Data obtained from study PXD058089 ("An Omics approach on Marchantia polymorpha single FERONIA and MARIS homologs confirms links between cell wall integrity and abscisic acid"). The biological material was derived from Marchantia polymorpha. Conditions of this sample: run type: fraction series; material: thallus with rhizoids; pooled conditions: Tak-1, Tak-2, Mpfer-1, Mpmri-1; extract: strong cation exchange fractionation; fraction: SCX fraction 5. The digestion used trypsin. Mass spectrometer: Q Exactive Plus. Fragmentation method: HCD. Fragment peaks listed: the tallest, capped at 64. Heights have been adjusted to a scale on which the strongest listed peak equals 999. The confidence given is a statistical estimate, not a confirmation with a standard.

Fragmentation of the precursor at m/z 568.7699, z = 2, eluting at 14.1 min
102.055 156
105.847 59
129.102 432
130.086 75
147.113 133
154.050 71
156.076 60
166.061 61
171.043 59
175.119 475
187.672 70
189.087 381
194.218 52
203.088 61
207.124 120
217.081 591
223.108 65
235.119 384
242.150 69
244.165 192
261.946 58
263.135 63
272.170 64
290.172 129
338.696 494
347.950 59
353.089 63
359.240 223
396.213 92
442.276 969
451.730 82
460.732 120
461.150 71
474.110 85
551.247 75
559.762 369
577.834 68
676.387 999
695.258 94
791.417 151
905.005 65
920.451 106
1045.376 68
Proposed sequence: SEEDPHPAVR, high, 99%
Chemical formula: C47H73N15O18
Monoisotopic mass: 1135.5258 Da
Matched intensity: 71%
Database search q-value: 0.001
Measured neutral mass: 1135.525 Da
Peaks accounted for: y1 175.12, y4 442.28, y5^2 290.17, y6 676.39, y6^2 338.70, y7 791.42, y7^2 396.21, y8 920.45, y8^2 460.73, b2 217.08, b4 461.15, b6 695.26, y8-18^2 451.73, a2 189.09, precursor-18^2 559.76, internal PH-28 207.12, internal PH 235.12, imm(E) 102.06